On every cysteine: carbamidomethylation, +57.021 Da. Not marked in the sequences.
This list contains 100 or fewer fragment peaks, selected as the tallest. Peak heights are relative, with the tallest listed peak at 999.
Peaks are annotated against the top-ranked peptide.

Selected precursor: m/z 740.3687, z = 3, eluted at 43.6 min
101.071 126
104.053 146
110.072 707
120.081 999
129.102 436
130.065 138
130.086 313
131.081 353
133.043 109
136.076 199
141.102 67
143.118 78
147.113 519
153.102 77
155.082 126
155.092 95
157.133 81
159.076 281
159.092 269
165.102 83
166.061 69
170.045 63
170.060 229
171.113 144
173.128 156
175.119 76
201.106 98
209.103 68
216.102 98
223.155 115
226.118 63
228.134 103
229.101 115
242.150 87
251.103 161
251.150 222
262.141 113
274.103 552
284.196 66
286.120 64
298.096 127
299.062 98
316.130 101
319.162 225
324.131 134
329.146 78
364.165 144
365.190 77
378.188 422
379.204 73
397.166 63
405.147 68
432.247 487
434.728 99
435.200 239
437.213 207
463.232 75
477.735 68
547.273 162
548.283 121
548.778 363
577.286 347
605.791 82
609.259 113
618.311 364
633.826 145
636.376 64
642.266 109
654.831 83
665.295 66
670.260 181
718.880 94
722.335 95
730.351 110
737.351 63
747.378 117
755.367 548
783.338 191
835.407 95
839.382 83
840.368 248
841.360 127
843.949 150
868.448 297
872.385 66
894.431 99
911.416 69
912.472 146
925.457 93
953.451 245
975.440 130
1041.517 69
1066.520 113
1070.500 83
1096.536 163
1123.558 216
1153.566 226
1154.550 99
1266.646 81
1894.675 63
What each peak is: y_1 147.113, y_2 262.141, y_3 319.162, y_4 432.247, y_5 547.273, y_6 618.311, y_7 755.367, y_7 2+ 378.188, y_8 868.448, y_8 2+ 434.728, y_10 1096.536, y_10 2+ 548.778, y_11 1153.566, y_11 2+ 577.286, y_12 1266.646, y_12 2+ 633.826, y_14 2+ 718.880, y_16 2+ 843.949, b_2 159.076, b_3 274.103, b_4 405.147, b_6 670.260, b_7 783.338, b_8 840.368, b_9 953.451, b_10 1066.520, b_11 1123.558, b_17 2+ 894.431, y_1-H2O 129.102, y_1-NH3 130.086, y_7-H2O 737.351, a_2 131.081, a_6 642.266, a_9 925.457, LG-CO internal 143.118, GP internal 155.082, LG internal 171.113, PM-CO internal 201.106, HA internal 209.103, HL-CO internal 223.155, PM internal 229.101, HL internal 251.150, LGI internal 284.196, GPM internal 286.120, HAD internal 324.131, IHAD internal 437.213, immonium Q 101.071, immonium M 104.053, immonium H 110.072
Rank 1: SADMQHLGILGPMIHADIGDK
Probability: 99%
Modified residues: none; Formula: C95H155N27O30S2; Bonds covered: 18 of 20; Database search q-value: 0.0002; Protein match: ferroxidase (cp, A0A1S3KL83); Protein's organism: Salmo salar; Order taken from the database: S1-A2, P12-M13
Probable co-eluting peptide: HCVSLGANLASVHSSADDQFLQAIAGCK/4 at m/z 739.86, with b_2 298.096, y_3 364.165, b_3 397.166, y_4 435.200, y_5 548.283, y_7 747.378, b_8 839.382

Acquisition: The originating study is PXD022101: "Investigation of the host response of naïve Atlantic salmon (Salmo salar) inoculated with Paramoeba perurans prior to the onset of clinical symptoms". The sample was taken from Salmo salar. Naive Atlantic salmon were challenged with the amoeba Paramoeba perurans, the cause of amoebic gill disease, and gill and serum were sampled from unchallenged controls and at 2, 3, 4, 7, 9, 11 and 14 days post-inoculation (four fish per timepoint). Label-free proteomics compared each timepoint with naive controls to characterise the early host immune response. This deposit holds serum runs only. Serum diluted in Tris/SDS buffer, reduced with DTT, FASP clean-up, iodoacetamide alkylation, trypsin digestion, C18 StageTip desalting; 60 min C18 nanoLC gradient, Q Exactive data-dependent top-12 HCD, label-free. Recorded for this sample: material: blood serum. For digestion, trypsin was used. Spectra from Q Exactive, fragmentation method HCD.